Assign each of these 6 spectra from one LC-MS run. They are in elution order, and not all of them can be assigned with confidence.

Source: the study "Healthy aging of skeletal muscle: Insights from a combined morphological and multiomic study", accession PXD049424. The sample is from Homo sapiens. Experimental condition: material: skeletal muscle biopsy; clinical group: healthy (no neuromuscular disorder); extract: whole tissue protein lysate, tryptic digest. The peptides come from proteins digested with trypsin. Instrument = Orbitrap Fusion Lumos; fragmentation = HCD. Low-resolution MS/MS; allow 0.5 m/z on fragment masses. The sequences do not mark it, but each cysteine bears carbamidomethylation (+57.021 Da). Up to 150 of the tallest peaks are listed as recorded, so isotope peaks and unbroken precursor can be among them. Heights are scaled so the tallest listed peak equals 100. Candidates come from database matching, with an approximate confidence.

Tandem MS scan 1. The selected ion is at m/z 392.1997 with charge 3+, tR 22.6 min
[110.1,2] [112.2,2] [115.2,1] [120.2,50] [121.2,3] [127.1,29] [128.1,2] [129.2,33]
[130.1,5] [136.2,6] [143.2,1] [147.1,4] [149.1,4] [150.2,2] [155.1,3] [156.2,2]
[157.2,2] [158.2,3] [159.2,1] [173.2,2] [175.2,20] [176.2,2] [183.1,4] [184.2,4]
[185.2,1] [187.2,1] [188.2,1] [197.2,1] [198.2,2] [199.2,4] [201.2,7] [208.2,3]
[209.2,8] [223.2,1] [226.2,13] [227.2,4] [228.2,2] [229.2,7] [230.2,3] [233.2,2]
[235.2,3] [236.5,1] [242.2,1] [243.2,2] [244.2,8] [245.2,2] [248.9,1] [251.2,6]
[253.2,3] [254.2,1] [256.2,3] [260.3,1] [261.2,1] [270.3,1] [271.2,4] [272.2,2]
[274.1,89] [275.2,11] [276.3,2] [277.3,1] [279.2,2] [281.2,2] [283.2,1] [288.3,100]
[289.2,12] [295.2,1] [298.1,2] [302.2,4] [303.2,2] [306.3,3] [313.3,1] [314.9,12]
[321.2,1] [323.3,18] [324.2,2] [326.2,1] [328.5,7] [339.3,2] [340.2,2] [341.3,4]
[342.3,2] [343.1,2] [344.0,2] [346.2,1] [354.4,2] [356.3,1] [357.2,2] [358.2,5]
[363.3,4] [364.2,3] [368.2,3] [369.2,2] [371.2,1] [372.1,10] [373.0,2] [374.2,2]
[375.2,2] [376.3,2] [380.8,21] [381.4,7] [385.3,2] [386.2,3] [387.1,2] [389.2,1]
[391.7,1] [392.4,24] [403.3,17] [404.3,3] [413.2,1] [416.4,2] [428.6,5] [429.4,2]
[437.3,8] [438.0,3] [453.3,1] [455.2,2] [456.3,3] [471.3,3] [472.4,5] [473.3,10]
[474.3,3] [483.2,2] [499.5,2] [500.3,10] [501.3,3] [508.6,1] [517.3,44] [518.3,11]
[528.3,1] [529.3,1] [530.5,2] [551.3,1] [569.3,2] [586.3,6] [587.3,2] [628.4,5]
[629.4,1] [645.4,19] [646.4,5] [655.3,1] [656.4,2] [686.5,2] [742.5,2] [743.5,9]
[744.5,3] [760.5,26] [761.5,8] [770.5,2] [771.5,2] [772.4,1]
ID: unidentified

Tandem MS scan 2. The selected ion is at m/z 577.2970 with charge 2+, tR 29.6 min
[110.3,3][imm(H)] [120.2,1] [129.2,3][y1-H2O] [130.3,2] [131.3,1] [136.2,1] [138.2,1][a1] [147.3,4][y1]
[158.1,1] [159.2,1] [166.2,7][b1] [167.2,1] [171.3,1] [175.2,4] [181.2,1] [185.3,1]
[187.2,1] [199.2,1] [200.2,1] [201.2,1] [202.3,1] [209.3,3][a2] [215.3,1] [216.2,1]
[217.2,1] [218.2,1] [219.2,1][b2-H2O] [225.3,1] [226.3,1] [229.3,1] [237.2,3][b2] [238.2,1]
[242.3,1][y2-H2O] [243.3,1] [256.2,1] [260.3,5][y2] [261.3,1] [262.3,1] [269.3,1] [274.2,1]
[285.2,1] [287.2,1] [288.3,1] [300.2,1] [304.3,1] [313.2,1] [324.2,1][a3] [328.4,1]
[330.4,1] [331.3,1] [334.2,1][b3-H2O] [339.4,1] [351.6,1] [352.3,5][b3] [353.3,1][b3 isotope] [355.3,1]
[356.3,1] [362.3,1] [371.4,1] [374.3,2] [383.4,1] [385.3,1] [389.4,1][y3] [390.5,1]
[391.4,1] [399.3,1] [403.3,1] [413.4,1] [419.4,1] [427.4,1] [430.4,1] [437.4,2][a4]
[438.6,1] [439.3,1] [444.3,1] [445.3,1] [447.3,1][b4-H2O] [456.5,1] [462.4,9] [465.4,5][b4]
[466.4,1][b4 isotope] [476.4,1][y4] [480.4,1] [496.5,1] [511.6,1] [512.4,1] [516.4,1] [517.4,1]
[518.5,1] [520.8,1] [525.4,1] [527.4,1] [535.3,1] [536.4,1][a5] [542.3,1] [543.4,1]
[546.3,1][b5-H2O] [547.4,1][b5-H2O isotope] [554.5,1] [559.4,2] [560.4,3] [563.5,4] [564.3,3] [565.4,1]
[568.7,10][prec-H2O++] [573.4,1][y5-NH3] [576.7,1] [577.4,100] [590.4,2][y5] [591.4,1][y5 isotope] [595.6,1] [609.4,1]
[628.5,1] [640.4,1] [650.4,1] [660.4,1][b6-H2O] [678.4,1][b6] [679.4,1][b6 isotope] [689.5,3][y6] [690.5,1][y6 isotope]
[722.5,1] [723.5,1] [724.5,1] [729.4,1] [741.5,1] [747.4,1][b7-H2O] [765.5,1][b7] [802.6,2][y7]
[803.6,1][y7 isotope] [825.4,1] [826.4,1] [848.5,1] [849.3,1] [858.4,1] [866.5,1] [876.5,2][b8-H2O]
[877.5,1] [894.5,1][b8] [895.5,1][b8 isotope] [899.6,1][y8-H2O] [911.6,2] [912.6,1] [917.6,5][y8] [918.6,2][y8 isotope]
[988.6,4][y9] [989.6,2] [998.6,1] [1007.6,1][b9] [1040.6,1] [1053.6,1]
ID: [Formyl]-HADLVNSELK (85%)
Theoretical neutral mass: 1152.5775 Da | Precursor error: +1.7 ppm | Backbone bonds with an ion: 9 of 9 | Taxon: Homo sapiens

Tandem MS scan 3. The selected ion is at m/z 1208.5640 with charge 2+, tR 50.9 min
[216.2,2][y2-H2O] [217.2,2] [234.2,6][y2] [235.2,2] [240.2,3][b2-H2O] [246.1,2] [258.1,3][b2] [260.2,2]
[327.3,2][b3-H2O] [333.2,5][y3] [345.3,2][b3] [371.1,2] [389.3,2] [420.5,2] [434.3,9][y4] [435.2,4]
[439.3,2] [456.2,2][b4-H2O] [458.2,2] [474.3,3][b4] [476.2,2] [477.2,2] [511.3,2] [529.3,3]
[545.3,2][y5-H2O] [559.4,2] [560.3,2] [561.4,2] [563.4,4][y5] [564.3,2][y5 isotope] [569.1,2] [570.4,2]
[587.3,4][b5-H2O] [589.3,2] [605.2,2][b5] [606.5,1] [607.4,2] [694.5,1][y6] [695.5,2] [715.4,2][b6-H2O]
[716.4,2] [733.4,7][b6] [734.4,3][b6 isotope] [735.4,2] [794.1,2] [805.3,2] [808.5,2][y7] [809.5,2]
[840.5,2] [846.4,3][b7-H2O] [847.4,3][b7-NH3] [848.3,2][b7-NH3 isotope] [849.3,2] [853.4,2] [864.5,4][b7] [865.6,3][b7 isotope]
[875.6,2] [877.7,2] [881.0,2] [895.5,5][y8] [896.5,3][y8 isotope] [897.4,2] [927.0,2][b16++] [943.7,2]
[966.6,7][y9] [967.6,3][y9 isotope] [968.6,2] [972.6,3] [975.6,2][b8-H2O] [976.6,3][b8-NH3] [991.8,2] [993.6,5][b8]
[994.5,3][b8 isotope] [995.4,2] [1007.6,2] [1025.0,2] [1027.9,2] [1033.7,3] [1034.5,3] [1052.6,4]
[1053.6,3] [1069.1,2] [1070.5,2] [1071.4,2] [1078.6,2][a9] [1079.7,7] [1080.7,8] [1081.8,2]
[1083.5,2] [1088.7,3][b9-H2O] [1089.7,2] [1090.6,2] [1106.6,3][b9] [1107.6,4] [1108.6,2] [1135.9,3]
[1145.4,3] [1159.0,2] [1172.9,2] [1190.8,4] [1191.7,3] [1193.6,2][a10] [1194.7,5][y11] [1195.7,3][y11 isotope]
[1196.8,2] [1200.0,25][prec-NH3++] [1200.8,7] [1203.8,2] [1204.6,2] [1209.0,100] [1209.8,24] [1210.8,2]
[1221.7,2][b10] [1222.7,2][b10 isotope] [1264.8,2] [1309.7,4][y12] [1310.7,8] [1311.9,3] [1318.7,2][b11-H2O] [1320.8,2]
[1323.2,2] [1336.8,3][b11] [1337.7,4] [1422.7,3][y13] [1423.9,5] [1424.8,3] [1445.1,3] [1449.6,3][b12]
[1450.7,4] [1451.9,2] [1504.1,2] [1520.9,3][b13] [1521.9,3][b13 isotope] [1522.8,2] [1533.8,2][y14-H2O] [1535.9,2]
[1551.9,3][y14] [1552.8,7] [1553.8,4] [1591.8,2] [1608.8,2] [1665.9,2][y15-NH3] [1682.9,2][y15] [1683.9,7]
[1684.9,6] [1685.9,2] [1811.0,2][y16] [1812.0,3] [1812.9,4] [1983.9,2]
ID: EKSEMKMEIDDLASNMETVSK as its M+1 isotope (90%); EKSEMKMEIDDLASN[Deamidated]METVSK (5%)
Deamidation and a 13C precursor both add about 1 Da.
Theoretical neutral mass: 2414.1015 Da | Backbone bonds with an ion: 18 of 20 | Taxon: Homo sapiens

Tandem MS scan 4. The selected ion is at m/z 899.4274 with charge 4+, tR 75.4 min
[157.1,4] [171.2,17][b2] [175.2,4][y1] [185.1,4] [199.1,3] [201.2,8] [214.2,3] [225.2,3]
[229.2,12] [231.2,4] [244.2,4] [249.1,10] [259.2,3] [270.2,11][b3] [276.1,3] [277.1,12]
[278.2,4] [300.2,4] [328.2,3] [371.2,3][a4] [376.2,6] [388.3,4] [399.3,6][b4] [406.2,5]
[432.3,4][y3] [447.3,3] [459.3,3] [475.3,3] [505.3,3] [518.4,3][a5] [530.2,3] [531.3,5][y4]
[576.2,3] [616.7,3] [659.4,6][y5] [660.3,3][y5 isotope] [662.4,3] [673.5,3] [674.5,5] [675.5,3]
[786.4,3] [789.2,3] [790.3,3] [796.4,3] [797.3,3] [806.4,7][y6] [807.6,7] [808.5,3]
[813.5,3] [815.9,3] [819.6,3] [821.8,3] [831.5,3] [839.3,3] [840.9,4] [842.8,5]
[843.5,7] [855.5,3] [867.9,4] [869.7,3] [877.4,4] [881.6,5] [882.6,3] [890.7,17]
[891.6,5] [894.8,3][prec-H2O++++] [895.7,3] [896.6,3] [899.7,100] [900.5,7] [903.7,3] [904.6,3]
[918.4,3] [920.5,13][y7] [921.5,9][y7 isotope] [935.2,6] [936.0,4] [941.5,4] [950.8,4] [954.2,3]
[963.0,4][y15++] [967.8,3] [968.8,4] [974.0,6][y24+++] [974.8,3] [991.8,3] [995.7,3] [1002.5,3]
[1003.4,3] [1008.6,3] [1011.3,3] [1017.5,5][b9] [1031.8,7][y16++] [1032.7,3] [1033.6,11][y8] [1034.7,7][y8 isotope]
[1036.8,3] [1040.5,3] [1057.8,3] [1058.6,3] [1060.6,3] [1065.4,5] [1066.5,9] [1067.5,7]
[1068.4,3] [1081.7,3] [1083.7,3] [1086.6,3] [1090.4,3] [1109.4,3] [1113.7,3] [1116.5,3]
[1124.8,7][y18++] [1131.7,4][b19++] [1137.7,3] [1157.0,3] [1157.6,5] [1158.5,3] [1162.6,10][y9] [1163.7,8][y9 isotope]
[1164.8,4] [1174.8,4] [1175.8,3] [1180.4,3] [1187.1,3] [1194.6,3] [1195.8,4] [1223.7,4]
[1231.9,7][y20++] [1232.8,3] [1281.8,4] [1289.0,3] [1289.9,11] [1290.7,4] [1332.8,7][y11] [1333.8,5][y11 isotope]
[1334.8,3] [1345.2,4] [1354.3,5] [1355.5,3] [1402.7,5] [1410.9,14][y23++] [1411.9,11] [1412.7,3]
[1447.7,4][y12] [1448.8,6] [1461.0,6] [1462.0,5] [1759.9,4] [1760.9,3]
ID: AVVEFEVNEDDVDAHWYKDGIEINFQVQER as its M+1 isotope (70%); AVVEFEVNEDDVDAHWYKDGIEIN[Deamidated]FQVQER (5%); AVVEFEVNEDDVDAHWYKDGIEINFQ[Deamidated]VQER (5%)

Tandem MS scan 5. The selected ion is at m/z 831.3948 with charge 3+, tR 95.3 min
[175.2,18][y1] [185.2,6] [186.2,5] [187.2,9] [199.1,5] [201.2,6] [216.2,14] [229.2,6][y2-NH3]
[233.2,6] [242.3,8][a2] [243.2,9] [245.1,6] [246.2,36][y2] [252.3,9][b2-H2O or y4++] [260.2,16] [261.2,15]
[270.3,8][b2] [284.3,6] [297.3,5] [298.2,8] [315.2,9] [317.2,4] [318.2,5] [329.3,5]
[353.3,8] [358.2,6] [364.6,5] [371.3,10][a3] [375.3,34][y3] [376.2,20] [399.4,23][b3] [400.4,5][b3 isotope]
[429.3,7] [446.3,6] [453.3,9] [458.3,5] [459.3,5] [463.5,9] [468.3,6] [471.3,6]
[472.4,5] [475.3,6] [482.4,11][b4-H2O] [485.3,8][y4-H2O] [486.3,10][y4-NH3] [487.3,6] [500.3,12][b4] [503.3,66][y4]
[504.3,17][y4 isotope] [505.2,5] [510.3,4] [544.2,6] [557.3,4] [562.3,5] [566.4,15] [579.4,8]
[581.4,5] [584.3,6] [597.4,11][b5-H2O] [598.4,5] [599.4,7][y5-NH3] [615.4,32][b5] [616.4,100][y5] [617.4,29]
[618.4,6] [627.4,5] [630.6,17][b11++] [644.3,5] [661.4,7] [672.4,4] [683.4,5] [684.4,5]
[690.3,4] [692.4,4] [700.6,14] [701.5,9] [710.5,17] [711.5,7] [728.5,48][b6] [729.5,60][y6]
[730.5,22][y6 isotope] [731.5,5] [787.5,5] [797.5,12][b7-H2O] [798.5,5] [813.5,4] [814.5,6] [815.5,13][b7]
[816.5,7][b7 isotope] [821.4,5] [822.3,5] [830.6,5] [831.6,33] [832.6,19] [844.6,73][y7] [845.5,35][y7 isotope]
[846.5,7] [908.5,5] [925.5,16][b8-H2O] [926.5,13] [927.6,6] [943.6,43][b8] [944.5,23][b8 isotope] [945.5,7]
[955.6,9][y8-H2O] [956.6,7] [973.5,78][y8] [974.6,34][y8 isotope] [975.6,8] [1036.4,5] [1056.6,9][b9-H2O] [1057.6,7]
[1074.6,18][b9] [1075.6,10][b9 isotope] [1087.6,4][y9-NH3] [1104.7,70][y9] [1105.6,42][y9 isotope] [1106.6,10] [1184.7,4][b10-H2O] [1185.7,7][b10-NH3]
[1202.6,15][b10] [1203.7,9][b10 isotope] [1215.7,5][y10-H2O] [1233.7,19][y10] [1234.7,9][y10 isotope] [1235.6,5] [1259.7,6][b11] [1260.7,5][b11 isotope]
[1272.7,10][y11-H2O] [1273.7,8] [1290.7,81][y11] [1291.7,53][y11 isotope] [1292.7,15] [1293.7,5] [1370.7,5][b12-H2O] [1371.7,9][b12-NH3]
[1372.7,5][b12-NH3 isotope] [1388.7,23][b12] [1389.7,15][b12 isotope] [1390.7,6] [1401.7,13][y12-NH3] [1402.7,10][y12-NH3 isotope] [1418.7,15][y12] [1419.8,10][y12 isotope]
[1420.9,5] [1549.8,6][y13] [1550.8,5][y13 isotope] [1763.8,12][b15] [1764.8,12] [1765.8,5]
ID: [Formyl]-KLETDISQMQGEMEDILQEAR (50%); KLET[Formyl]DISQMQGEMEDILQEAR (30%)
These differ only in where the modification sits.

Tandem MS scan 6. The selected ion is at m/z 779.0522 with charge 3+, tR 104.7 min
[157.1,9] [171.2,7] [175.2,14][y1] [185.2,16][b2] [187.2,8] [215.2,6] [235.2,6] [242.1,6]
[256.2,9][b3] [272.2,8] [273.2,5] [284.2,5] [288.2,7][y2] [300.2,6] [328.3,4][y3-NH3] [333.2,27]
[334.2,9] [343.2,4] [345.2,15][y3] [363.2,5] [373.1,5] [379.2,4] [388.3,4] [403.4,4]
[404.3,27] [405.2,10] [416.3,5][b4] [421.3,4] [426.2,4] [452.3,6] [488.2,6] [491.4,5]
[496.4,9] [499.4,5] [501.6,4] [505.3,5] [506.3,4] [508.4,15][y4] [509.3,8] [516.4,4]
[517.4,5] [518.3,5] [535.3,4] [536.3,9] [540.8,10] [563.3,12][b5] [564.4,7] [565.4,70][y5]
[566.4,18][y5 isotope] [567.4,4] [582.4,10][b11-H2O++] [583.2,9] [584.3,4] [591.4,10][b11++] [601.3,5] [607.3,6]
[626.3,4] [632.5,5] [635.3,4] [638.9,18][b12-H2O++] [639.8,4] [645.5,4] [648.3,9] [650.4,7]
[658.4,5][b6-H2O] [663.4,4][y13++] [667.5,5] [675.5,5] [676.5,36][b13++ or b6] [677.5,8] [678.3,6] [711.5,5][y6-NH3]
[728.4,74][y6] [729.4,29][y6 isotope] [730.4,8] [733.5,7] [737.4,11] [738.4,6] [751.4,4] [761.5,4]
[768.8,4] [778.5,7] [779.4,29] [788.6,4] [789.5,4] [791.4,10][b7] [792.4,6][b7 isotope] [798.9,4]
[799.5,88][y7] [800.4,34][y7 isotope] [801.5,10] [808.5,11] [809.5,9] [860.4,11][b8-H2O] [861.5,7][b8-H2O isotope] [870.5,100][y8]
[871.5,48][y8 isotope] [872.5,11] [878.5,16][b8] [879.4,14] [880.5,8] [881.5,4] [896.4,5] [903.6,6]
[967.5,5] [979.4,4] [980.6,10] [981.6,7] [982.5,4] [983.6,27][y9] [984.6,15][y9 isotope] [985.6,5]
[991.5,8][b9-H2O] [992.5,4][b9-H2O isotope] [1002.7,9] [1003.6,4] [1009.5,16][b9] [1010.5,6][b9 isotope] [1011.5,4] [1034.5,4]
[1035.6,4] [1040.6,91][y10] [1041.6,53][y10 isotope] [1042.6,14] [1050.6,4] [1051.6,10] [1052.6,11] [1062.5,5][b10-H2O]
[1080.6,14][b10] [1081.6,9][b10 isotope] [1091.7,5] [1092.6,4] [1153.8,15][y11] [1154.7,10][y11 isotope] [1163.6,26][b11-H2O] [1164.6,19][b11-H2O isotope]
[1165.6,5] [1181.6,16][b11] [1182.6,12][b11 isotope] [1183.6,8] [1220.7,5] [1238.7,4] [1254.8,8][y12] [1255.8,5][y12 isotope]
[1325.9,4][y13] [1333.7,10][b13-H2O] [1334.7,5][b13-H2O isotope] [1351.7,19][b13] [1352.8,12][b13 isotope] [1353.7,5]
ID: LAACFLDSMATLGLAAYGYGIR as its M+1 isotope (50%)